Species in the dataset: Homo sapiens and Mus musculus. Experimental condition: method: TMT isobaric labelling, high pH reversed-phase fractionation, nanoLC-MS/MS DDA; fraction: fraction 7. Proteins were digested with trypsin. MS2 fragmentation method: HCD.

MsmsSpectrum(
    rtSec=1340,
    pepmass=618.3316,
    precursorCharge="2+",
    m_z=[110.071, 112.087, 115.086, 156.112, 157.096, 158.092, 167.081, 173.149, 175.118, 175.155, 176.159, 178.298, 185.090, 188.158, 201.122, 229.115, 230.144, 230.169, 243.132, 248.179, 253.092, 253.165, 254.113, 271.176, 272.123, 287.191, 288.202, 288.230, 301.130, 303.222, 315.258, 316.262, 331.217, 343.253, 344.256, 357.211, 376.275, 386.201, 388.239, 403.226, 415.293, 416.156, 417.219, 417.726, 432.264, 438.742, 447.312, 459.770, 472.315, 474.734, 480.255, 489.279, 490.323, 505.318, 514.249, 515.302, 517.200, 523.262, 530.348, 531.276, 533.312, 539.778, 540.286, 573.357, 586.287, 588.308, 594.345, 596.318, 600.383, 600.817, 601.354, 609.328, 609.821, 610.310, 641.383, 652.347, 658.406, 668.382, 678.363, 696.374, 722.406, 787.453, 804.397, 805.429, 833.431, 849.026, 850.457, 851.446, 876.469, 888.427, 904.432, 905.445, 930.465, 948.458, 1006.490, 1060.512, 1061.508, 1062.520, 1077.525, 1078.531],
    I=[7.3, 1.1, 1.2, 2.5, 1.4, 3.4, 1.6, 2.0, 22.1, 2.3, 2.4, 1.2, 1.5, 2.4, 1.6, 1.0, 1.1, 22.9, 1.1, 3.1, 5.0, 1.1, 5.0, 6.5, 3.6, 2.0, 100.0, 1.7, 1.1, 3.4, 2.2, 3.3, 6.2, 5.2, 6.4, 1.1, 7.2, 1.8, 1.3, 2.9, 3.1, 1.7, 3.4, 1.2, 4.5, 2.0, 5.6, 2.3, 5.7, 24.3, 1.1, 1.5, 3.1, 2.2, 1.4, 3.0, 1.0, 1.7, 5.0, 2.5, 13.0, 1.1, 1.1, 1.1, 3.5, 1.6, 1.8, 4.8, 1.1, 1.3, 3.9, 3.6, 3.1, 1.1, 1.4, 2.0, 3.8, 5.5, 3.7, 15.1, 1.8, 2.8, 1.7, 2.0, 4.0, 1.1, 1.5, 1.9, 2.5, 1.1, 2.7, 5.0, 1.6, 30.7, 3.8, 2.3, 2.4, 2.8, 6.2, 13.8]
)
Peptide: (tmt)-TTTYHDLR
Confidence: 99%
Molecular formula: C51[13C]4H87N14[15N]O17 | Calculated mass: 1234.6509 Da | Intensity explained: 64% | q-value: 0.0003 | Precursor neutral mass: 1234.649 Da | Residues the ladder does not order: none
Fragment annotation: imm(H) = 110.071 | imm(R-NH3) = 112.087 | y1-NH3 = 158.092 | y1 = 175.118 | DL-CO internal = 201.122 | DL internal = 229.115 | cleaved tag = 230.169 | HD internal = 253.092 | y2-NH3 = 271.176 | y2 = 288.202 | YH internal = 301.130 | a1 = 303.222 | b1 = 331.217 | y3-NH3 = 386.201 | y3 = 403.226 | YHD internal = 416.156 | b5++ = 417.219 | b2 = 432.264 | b6++ = 474.734 | a3 = 505.318 | b3-H2O = 515.302 | TYHD internal = 517.200 | y4-NH3 = 523.262 | b7++ = 531.276 | b3 = 533.312 | y4 = 540.286 | p-H2O++ = 609.328 | p-NH3++ = 609.821 | a4 = 668.382 | b4-H2O = 678.363 | b4 = 696.374 | y6 = 804.397 | b5 = 833.431 | y7 = 905.445 | b6 = 948.458